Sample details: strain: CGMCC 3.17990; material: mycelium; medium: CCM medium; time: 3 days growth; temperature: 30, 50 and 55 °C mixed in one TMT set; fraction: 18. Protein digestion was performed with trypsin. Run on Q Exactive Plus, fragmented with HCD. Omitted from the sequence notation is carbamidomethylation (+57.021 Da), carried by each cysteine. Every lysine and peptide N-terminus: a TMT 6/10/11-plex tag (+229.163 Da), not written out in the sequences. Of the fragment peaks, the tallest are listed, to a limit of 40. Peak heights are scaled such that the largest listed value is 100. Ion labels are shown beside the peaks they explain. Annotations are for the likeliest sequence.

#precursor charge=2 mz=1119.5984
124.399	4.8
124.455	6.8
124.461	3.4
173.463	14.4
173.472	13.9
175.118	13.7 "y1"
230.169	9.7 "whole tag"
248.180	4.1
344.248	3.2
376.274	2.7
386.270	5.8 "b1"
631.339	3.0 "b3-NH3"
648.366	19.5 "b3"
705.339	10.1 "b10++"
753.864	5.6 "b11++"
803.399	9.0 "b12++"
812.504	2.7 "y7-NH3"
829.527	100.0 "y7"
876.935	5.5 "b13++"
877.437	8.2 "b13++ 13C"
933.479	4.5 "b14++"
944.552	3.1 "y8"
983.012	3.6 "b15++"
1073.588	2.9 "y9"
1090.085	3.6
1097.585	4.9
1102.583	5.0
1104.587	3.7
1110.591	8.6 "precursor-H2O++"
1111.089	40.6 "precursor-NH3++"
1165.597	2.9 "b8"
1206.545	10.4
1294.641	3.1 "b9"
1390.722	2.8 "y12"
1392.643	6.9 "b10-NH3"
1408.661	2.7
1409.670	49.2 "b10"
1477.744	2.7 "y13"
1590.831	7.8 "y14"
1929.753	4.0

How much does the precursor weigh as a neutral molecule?
That works out to 2237.182 Da: (m/z − 1.00728) × 2.

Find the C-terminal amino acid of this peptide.
Arginine (R).

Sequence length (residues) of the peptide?
A total of 17 residues.

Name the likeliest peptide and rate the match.
1. RFDLSTSEEDPVFIVVR: confident

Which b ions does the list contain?
b1, b3, b8, b9, b10, b11, b12, b13, b14 and b15.

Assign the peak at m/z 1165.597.
Identity of m/z 1165.597: b8 - the first 8 residues (RFDLSTSE), charge 1+.

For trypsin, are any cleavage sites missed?
1 (after R1).

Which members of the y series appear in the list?
y1, y7, y8, y9, y12, y13 and y14.